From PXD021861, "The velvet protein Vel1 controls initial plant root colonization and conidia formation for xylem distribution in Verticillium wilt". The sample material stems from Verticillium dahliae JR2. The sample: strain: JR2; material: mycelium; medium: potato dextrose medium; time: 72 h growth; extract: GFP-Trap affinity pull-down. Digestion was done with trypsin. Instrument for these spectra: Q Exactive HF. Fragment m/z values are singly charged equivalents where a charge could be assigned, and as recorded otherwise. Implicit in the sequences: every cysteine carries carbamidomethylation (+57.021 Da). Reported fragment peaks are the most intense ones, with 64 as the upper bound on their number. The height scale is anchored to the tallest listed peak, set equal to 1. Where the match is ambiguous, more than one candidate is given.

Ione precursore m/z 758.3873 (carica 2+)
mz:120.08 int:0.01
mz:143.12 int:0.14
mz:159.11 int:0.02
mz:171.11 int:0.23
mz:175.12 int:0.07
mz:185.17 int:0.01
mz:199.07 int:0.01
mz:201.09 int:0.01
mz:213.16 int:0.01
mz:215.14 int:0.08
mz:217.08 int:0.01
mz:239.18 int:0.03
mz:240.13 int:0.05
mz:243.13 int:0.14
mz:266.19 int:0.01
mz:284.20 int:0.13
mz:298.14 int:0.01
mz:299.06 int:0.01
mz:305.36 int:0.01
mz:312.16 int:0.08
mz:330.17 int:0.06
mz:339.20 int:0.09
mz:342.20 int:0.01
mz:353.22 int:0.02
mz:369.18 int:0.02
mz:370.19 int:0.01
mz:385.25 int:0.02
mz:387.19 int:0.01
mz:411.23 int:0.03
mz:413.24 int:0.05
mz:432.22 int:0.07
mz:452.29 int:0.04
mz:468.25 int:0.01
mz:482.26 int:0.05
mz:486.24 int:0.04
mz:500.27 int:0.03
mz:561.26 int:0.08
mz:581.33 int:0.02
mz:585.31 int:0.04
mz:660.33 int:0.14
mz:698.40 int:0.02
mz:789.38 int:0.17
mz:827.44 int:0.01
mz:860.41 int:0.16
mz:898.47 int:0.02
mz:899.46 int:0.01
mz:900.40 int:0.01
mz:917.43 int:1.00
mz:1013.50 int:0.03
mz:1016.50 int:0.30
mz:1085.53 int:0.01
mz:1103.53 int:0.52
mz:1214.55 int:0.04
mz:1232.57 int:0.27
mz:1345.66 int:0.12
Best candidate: AVLESVGAEVEQER, 99%
Modifications: none; Formula: C63H106N18O25; Calculated mass: 1514.7577 Da; Explained intensity: 87%; Cleavages seen: 11 of 13; Source protein: 60S acidic ribosomal protein P2 (BJF96_g7785, A0A2J8BW35); Protein positions: 25-38; Protein's organism: Verticillium dahliae; Residues whose order the peaks leave open: A1-V2, Q12-E13
Marked peaks:
mz:120.08 int:0.01 [?]
mz:143.12 int:0.14 [a2]
mz:159.11 int:0.02 [?]
mz:171.11 int:0.23 [b2]
mz:175.12 int:0.07 [y1]
mz:185.17 int:0.01 [internal VL-CO]
mz:199.07 int:0.01 [internal ES-H2O]
mz:201.09 int:0.01 [internal AE]
mz:213.16 int:0.01 [internal VL]
mz:215.14 int:0.08 [internal LE-CO]
mz:217.08 int:0.01 [internal ES]
mz:239.18 int:0.03 [?]
mz:240.13 int:0.05 [?]
mz:243.13 int:0.14 [internal LE]
mz:266.19 int:0.01 [b3-H2O]
mz:284.20 int:0.13 [b3]
mz:298.14 int:0.01 [?]
mz:299.06 int:0.01 [?]
mz:305.36 int:0.01 [?]
mz:312.16 int:0.08 [internal LES-H2O]
mz:330.17 int:0.06 [internal LES]
mz:339.20 int:0.09 [?]
mz:342.20 int:0.01 [internal VLE]
mz:353.22 int:0.02 [?]
mz:369.18 int:0.02 [?]
mz:370.19 int:0.01 [?]
mz:385.25 int:0.02 [a4]
mz:387.19 int:0.01 [?]
mz:411.23 int:0.03 [?]
mz:413.24 int:0.05 [b4]
mz:432.22 int:0.07 [y3]
mz:452.29 int:0.04 [?]
mz:468.25 int:0.01 [?]
mz:482.26 int:0.05 [b5-H2O]
mz:486.24 int:0.04 [?]
mz:500.27 int:0.03 [b5]
mz:561.26 int:0.08 [y4]
mz:581.33 int:0.02 [b6-H2O]
mz:585.31 int:0.04 [?]
mz:660.33 int:0.14 [y5]
mz:698.40 int:0.02 [?]
mz:789.38 int:0.17 [y6]
mz:827.44 int:0.01 [?]
mz:860.41 int:0.16 [y7]
mz:898.47 int:0.02 [?]
mz:899.46 int:0.01 [?]
mz:900.40 int:0.01 [y8-NH3]
mz:917.43 int:1.00 [y8]
mz:1013.50 int:0.03 [?]
mz:1016.50 int:0.30 [y9]
mz:1085.53 int:0.01 [y10-H2O]
mz:1103.53 int:0.52 [y10]
mz:1214.55 int:0.04 [?]
mz:1232.57 int:0.27 [y11]
mz:1345.66 int:0.12 [y12]